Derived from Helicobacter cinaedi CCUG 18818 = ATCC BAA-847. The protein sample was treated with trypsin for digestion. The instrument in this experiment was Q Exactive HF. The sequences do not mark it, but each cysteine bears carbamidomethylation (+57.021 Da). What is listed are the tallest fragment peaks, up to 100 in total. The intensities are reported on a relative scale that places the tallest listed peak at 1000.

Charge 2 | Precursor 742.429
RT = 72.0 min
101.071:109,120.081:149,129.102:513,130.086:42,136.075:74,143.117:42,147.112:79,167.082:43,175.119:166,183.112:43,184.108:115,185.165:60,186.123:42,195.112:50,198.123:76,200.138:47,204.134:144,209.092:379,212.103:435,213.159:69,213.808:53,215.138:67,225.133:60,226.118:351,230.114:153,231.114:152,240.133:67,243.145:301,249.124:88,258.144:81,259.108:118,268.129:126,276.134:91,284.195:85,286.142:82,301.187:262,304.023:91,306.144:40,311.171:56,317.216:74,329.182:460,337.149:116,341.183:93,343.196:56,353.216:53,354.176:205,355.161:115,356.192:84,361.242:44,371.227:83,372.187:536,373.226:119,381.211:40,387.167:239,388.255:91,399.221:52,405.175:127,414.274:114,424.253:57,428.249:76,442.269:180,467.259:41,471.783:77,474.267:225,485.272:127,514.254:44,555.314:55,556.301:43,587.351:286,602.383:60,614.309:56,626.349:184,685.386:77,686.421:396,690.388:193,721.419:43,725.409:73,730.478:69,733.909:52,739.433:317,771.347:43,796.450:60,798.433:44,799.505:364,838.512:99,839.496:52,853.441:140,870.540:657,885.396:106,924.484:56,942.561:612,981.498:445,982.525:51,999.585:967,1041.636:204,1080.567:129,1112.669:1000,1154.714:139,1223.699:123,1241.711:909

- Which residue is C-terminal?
  Arginine, written R.

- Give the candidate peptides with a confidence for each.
  NKEIEALVITPTR (prob. 99%)

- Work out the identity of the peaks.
  175.12 = y1, 474.27 = y4, 587.35 = y5, 686.42 = y6, 799.51 = y7, 870.54 = y8, 999.59 = y9, 1112.67 = y10, 1241.71 = y11, 243.15 = b2, 372.19 = b3, 485.27 = b4, 614.31 = b5, 798.43 = b7, 356.19 = y3-17, 1223.70 = y11-18, 225.13 = b2-18, 226.12 = b2-17, 354.18 = b3-18, 355.16 = b3-17, 467.26 = b4-18, 733.91 = prec-17^2, 185.17 = internal LV-28, 213.16 = internal LV, 215.14 = internal IT, 240.13 = internal KE-18, 258.14 = internal KE, 284.20 = internal ALV, 353.22 = internal KEI-18, 371.23 = internal KEI
Probably co-isolated: ASAVIVPDKTIAIGK (2+, m/z 741.95): 147.11 = y1, 204.13 = y2, 230.11 = b3, 317.22 = y3, 329.18 = b4, 388.26 = y4, 442.27 = b5, 730.48 = y7, 942.56 = y9, 1041.64 = y10, 1154.71 = y11